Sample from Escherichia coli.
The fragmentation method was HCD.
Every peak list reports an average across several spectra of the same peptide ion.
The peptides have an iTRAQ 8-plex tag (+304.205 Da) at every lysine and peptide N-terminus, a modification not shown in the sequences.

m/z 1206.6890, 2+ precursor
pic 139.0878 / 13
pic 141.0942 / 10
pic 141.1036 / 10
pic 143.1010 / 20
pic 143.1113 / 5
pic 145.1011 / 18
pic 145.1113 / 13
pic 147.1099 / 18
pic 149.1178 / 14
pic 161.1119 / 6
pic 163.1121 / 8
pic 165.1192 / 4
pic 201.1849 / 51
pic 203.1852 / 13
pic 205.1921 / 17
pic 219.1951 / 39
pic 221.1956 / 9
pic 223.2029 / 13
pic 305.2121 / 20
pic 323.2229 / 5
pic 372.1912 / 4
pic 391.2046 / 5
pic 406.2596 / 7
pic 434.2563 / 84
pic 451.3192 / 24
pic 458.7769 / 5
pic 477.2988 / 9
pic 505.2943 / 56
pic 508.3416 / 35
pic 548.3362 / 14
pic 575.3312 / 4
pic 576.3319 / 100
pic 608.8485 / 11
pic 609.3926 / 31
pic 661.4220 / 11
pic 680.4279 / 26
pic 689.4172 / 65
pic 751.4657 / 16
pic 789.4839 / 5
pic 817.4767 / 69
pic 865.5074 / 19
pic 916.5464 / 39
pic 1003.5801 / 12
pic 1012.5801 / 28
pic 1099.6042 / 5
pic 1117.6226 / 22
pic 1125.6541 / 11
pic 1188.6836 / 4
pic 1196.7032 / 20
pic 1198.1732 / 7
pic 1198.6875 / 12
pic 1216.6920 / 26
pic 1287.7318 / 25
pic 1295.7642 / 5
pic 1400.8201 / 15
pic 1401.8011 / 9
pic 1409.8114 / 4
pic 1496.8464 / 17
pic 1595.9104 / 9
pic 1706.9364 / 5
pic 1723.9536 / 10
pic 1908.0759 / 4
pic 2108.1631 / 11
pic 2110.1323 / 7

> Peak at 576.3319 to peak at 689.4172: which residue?
Between the peaks lies a gap of 113.0853, matching leucine or isoleucine (L/I), for which the residue mass is 113.0841.

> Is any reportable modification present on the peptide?
No, none.

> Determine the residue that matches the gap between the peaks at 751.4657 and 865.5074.
The residue mass of asparagine (N) is 114.0429, which matches the gap of 114.0417.

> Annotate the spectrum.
[(451.3192, "y1 +K"), (508.3416, "y2 +G"), (609.3926, "y3 +T"), (680.4279, "y4 +A"), (751.4657, "y5 +A"), (865.5074, "y6 +N"), (1012.5801, "y7 +F"), (1125.6541, "y8 +I"), (1196.7032, "y9 +A"), (1295.7642, "y10 +V"), (1409.8114, "y11 +N"), (1496.8464, "y12 +S"), (1595.9104, "y13 +V"), (1723.9536, "y14 +Q"), (1908.0759, "y16 +AI"), (434.2563, "b1 +E"), (505.2943, "b2 +A"), (576.3319, "b3 +A"), (689.4172, "b4 +I"), (817.4767, "b5 +Q"), (916.5464, "b6 +V"), (1003.5801, "b7 +S"), (1117.6226, "b8 +N"), (1216.6920, "b9 +V"), (1287.7318, "b10 +A"), (1400.8201, "b11 +I"), (1706.9364, "y14-NH3"), (1099.6042, "b8-H2O"), (1198.6875, "b9-H2O"), (406.2596, "a1"), (477.2988, "a2"), (548.3362, "a3"), (661.4220, "a4"), (789.4839, "a5"), (1188.6836, "a9"), (1198.1732, "parent-NH3++"), (372.1912, "int. SNVA"), (305.2121, "cleaved tag"), (1401.8011, "b11 13C")]

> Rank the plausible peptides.
* EAAIQVSNVAIFNAATGK (prob. 99%)

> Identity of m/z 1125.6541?
The ion observed at m/z 1125.6541 is y8. It represents the last 8 residues (IFNAATGK), charge 1+.